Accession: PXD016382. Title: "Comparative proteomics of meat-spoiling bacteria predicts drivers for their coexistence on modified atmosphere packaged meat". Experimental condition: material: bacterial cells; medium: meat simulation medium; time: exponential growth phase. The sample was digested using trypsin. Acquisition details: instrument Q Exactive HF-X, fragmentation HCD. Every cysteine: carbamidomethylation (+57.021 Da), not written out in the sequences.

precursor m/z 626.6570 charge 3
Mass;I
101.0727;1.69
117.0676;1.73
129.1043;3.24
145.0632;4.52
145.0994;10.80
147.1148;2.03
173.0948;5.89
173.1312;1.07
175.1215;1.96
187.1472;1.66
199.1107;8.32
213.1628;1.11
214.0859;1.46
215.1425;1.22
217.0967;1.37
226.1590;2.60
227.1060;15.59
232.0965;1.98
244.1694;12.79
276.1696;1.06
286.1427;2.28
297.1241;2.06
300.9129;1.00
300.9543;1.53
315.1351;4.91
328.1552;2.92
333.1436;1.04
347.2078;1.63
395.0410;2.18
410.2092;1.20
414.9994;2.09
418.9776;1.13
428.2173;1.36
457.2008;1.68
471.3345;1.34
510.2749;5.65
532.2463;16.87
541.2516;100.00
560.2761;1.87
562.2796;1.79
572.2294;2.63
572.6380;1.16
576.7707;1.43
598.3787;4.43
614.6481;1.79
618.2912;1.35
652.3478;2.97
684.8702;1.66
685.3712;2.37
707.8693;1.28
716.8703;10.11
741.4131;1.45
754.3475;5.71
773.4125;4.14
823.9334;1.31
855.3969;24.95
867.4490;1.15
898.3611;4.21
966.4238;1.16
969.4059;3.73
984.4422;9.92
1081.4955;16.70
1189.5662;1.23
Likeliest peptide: SGSTIETTM[+15.9949]RPDDKVPK
Estimated confidence: near certain
Other contenders: none close
Mods: oxidation on M9; Backbone bonds with an ion: 8 of 16; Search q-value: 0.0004; Organism: Brochothrix thermosphacta; Observed mass: 1876.949 Da; Residues whose order the peaks leave open: S1-G2, T7-D13, K14-V15
What each peak is: 117.07 (a2), 129.10 (y1-H2O), 145.06 (b2), 147.11 (y1), 214.09 (b3-H2O), 226.16 (y2-H2O), 232.10 (b3), 244.17 (y2), 315.14 (b4-H2O), 333.14 (b4), 428.22 (b5-H2O), 471.33 (y4), 532.25 (b10-NH3^2+), 652.35 (y11^2+), 684.87 (y12-CH4SO^2+), 685.37 (y12-CH4SO^2+ isotope), 707.87 (y12-H2O^2+), 716.87 (y12^2+), 741.41 (y13-CH4SO^2+), 773.41 (y13^2+), 823.93 (y14^2+), 867.45 (y15^2+)
Further peaks fit a co-eluting peptide: TAPETEDYATR (2+), giving 173.09 (b2), 175.12 (y1), 276.17 (y2), 347.21 (y3), 510.27 (y4), 754.35 (y6), 855.40 (y7), 984.44 (y8), 1081.50 (y9)